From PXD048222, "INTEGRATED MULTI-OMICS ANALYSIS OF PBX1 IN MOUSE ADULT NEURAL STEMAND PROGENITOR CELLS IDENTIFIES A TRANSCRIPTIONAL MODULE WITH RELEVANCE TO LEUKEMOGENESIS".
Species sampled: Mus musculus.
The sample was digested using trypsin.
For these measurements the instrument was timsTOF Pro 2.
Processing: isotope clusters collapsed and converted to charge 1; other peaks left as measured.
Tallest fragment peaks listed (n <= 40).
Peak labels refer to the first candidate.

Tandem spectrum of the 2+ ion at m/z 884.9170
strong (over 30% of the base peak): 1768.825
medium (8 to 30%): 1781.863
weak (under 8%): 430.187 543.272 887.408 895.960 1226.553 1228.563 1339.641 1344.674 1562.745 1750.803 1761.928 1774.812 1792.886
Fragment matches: 1226.553 -> y10, 1339.641 -> y11, 430.187 -> b4, 543.272 -> b5, 1768.825 -> p
Suggested sequence: SVENLPEC[Carbamidomethyl]GITHEQR
Estimated probability: 60%
Precursor neutral mass: 1767.819 Da